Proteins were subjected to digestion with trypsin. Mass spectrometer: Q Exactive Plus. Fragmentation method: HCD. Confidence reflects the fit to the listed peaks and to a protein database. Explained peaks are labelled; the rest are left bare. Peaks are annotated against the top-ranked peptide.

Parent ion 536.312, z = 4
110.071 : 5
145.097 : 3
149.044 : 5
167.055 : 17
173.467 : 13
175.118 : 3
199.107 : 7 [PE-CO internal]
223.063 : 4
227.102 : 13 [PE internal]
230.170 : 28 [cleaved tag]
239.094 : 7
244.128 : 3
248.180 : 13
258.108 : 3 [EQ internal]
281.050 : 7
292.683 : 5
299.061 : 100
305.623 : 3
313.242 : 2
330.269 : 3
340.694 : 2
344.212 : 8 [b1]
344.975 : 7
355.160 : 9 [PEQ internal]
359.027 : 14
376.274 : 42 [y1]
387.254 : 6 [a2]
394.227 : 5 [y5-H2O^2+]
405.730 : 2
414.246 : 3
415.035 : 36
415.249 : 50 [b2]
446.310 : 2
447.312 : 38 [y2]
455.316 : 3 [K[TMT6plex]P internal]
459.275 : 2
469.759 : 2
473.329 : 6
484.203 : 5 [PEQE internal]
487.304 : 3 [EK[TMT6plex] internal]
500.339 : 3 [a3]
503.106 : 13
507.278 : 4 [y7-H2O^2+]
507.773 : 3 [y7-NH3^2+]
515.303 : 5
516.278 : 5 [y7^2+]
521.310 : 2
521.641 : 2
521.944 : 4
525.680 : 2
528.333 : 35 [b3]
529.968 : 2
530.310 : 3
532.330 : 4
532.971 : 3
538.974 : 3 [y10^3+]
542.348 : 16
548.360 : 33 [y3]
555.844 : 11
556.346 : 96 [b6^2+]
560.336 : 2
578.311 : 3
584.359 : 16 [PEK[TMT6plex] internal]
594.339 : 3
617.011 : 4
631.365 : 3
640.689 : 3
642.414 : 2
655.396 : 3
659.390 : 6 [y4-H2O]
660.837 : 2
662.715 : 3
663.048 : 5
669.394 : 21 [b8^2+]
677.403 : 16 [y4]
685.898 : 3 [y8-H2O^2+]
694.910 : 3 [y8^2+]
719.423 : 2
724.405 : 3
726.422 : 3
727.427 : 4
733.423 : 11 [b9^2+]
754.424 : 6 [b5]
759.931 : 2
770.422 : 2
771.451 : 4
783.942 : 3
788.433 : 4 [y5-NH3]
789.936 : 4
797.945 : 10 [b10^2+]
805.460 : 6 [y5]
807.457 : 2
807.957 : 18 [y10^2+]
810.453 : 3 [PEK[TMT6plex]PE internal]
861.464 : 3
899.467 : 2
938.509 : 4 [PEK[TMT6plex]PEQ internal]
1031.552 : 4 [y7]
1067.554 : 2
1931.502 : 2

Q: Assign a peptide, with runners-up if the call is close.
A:
  [TMT6plex]-NALPEK[TMT6plex]PEQETAK[TMT6plex]	99%

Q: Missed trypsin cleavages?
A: It has none.

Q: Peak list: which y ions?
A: y1, y2, y3, y4, y5, y7, y8 and y10.

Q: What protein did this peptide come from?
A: Putative cleft lip and palate protein (CTHT_0028230, G0S7I2, Chaetomium thermophilum), residues 634 to 646.

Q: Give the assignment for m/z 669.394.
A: The peak at m/z 669.394 is the ion b8^2+, which here means the first 8 residues (NALPEKPE), charge 2+.